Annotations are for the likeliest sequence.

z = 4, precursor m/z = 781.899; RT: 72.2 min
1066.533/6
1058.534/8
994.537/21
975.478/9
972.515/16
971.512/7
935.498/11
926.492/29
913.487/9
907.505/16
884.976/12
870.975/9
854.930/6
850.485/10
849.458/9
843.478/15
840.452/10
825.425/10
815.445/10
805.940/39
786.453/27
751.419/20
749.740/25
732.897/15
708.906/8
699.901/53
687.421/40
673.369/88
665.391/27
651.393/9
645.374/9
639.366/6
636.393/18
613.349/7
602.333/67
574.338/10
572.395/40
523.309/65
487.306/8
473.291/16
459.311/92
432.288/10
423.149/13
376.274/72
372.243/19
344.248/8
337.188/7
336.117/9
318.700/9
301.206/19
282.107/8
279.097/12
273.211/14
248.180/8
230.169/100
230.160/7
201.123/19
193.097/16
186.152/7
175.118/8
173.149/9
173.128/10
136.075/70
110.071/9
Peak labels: 136.075 = Imm-Y, 173.128 = int TV-CO, 201.123 = int TV, 230.169 = cleaved tag, 273.211 = a1, 279.097 = int YD, 301.206 = b1, 318.700 = y3(2+), 336.117 = int GYD, 344.248 = a2, 372.243 = b2, 376.274 = y1, 423.149 = int SGYD, 459.311 = y2-CH4SO, 473.291 = b3, 487.306 = int EK(+229.16), 523.309 = y2, 572.395 = y3-CH4SO, 574.338 = a4, 602.333 = b4, 636.393 = y3, 645.374 = a5, 665.391 = b9(2+), 673.369 = b5, 687.421 = y4-CH4SO, 699.901 = b10-H3PO4(2+), 751.419 = y4, 786.453 = b6, 805.940 = b12-H3PO4(2+), 843.478 = b7, 849.458 = b13-H3PO4(2+), 850.485 = y5-CH4SO, 854.930 = b12(2+), 884.976 = b14-H3PO4(2+), 907.505 = y6-CH4SO, 935.498 = b15-H3PO4(2+), 971.512 = y6, 972.515 = b8, 975.478 = b15-H2O(2+), 994.537 = y7-CH4SO, 1058.534 = y7
Likeliest peptide: (+229.16)-AATEALGEK(+229.16)S(+79.97)PDSATVSGYDIM(+15.99)K(+229.16) (firm, 98%)
Modified residues: a TMT 6/10/11-plex tag on the N-terminus, a TMT 6/10/11-plex tag on K9, phosphorylation on S10, oxidation on M22 and a TMT 6/10/11-plex tag on K23
Intensity explained: 82%
Backbone bonds with an ion: 16 of 22
Taxon: Homo sapiens
Precursor neutral mass: 3123.567 Da
Stretches of unproven order: S10-D12, S13-V16, G18-Y19

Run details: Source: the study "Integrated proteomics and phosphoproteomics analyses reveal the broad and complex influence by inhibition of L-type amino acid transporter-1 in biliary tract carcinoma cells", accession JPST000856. Sample source (organism): Homo sapiens. The sample: strain: HuCCT1; material: biliary tract cancer cells; extract: IMAC phosphopeptide enrichment. The protein sample was treated with trypsin for digestion. The instrument used was Q Exactive.